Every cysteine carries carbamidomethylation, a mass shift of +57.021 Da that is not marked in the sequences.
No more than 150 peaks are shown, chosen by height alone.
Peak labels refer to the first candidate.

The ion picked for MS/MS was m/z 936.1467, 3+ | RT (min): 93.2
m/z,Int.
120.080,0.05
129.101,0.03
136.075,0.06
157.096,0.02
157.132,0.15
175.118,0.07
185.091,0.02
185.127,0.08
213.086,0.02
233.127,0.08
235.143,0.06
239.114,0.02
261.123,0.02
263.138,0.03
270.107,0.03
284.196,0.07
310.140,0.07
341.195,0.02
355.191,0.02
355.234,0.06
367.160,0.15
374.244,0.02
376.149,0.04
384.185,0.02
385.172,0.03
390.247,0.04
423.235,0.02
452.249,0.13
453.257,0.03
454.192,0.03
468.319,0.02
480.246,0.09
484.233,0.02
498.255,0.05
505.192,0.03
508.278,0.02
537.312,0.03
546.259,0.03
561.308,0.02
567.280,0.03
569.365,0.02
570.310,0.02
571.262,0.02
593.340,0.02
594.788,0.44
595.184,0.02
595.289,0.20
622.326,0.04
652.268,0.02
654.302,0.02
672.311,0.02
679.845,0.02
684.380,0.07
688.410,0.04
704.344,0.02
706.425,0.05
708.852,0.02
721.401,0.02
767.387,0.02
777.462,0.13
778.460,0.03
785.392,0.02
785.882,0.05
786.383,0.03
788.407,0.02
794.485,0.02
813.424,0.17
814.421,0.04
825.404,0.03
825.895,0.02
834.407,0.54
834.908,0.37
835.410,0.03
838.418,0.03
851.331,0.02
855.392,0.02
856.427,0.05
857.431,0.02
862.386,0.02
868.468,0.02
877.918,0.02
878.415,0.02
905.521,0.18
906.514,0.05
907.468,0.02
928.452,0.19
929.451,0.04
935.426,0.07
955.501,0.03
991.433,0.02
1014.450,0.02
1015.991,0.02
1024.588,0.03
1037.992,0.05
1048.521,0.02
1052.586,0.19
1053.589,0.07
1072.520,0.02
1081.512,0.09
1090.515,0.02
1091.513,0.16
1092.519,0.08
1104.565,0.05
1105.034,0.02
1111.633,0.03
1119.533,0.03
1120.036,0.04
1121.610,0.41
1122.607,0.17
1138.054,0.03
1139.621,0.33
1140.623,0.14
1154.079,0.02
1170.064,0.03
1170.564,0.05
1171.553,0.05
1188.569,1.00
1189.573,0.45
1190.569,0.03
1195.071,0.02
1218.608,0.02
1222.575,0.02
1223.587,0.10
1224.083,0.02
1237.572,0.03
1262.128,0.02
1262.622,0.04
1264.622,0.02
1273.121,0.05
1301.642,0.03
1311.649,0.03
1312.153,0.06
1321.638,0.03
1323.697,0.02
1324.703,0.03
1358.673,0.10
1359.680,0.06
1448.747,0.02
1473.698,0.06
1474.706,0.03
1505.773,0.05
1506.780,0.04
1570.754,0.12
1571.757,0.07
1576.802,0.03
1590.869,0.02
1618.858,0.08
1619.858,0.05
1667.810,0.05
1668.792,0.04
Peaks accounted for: 175.118 y1 +R | 390.247 y3 +SK | 537.312 y4 +F | 684.380 y5 +F | 813.424 y6 +E | 928.452 y7 +D | 1091.513 y8 +Y | 546.259 y8++ | 1188.569 y9 +P | 594.788 y9++ | 1301.642 y10 +L | 1358.673 y11 +G | 679.845 y11++ | 1473.698 y12 +D | 1570.754 y13 +P | 785.882 y13++ | 1667.810 y14 +P | 834.407 y14++ | 877.918 y15++ +S | 1119.533 y19++ | 1170.064 y20++ +T | 1262.128 y22++ +AL | 1311.649 y23++ +V | 185.127 b2 +AI | 284.196 b3 +V | 355.234 b4 +A | 468.319 b5 +L | 569.365 b6 +T | 706.425 b7 +H | 777.462 b8 +A | 905.521 b9 +Q | 1052.586 b10 +F | 1139.621 b11 +S | 570.310 b11++ | 1448.747 b14 +PPD | 1505.773 b15 +G | 1618.858 b16 +L | 1170.564 y9-H2O | 1171.553 y9-NH3 | 825.404 y14-H2O++ | 825.895 y14-NH3++ | 688.410 b7-H2O | 1121.610 b11-H2O | 561.308 b11-H2O++ | 157.132 a2 | 1024.588 a10 | 1590.869 a16 | 157.096 internal SP-CO | 185.091 internal SP | 213.086 internal PD | 233.127 internal PY-CO | 239.114 internal TH | 261.123 internal PY | 270.107 internal PDG | 310.140 internal PPD | 367.160 internal PPDG | 376.149 internal PYD | 423.235 internal ALTH | 480.246 internal PPDGL | 484.233 internal HAQF | 505.192 internal PYDE | 120.080 Imm-F | 136.075 Imm-Y | 595.289 y9++ isotope | 778.460 b8 isotope | 786.383 y13++ isotope | 814.421 y6 isotope | 834.908 y14++ isotope | 835.410 y14++ 2nd isotope | 878.415 y15++ isotope | 929.451 y7 isotope | 1053.589 b10 isotope | 1092.519 y8 isotope | 1120.036 y19++ isotope | 1122.607 b11-H2O isotope | 1140.623 b11 isotope | 1189.573 y9 isotope | 1190.569 y9 2nd isotope | 1262.622 y22++ isotope | 1312.153 y23++ isotope | 1359.680 y11 isotope | 1474.706 y12 isotope | 1506.780 b15 isotope | 1571.757 y13 isotope | 1619.858 b16 isotope
Putative peptide: AIVALTHAQFSPPDGLPYDEFFSKR
Probability: 99%
Modifications: none
Elemental formula: C131H192N32O37
Precursor error: +2.0 ppm
Matched intensity: 81%
Bond coverage: 22 of 24
From protein: Translocase of chloroplast 34 (TOC34, Q41009)
Taxon: Pisum sativum
Measured neutral mass: 2805.418 Da

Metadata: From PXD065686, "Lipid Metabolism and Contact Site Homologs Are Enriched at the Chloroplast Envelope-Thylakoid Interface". The analysed material came from Lathyrus oleraceus. Experimental condition: material: chloroplast membrane fraction; extract: sucrose gradient membrane fraction, in-gel tryptic digest. Proteolytic enzyme: trypsin. Spectra from Orbitrap Eclipse.